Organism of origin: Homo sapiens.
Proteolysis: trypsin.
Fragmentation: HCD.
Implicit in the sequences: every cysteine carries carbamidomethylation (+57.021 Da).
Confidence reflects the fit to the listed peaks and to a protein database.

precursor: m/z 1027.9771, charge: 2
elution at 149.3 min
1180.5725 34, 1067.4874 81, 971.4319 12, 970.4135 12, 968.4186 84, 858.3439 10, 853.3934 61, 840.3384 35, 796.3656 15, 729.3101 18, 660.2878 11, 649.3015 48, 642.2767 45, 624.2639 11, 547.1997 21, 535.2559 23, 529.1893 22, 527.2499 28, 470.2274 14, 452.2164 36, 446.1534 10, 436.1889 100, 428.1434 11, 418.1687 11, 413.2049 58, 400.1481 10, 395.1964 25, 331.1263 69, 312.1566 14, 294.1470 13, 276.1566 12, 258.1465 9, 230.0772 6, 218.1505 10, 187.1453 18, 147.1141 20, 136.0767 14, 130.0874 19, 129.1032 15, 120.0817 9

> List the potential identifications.
  QTVTGGDSEIVDGFNVCQ[+0.9840]K (confidence 0.99)

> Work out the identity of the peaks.
Imm-F = 120.08; y1-H2O = 129.10; y1-NH3 = 130.09; y1 = 147.11; int GGD = 230.08; y2-H2O = 258.15; y2 = 276.16; b3-NH3 = 312.16; int TGGD = 331.13; b4-NH3 = 413.20; y3 = 436.19; b5-NH3 = 470.23; b6-NH3 = 527.25; y4 = 535.26; b7-NH3 = 642.28; y5 = 649.30; b8-NH3 = 729.31; y6 = 796.37; y7 = 853.39; b9-NH3 = 858.34; y8 = 968.42; b10-NH3 = 971.43; y9 = 1067.49; y10 = 1180.57

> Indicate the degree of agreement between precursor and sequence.
Calculated m/z 1027.9704 implies an error of +6.5 ppm.

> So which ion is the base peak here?
That peak, m/z 436.1889, is y3: the last 3 residues (CQK), charge 1+.

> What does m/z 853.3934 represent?
It is y7 at m/z 853.3934: the last 7 residues (GFNVCQK), charge 1+.